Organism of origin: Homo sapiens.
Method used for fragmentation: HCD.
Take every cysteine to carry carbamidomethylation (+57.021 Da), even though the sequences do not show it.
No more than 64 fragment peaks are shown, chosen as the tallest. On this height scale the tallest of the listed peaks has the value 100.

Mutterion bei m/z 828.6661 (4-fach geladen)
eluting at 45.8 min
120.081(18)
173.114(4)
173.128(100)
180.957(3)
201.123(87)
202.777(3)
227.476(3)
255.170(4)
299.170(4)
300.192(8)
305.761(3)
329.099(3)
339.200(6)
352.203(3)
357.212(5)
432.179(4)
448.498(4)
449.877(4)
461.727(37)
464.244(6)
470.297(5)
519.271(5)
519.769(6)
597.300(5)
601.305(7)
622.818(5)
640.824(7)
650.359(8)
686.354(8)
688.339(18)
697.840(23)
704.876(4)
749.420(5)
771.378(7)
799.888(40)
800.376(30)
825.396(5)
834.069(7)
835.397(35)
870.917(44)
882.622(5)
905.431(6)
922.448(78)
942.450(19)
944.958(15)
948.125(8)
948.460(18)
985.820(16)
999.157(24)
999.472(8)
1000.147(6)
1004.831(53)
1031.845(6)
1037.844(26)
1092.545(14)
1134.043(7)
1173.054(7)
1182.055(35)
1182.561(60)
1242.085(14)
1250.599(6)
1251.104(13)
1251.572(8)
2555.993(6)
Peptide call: SLVGLQTLHPYNTFAAGFNSTGLPHSHSTTR
Confidence: almost certain, 99%
Close rivals: -
Modifications: none; Elemental formula: C147H223N43O45; Backbone bonds with an ion: 20 of 30; Source protein: Neuroligin-3 (NLGN3, Q9NZ94); Protein's organism: Homo sapiens; Precursor neutral mass: 3310.635 Da
Labelled peaks: imm F 120.081, a2 173.128, b2 201.123, int. GLQ 299.170, b3 300.192, b4-H2O 339.200, b4 357.212, y8++ 461.727, y4 464.244, b5 470.297, y11++ 597.300, y5 601.305, y12++ 640.824, y6 688.339, y13++ 697.840, y14++ 771.378, y15++ 799.888, y7 825.396, y23+++ 834.069, y16++ 835.397, y17++ 870.917, y25+++ 905.431, y8 922.448, y26+++ 948.125, y26+++ isotope 948.460, y27+++ 985.820, y28+++ 1004.831, y29+++ 1037.844, y10 1092.545, y22-H2O++ 1173.054, y22++ 1182.055, y22++ isotope 1182.561, y23-NH3++ 1242.085, y23++ 1250.599, y23++ isotope 1251.104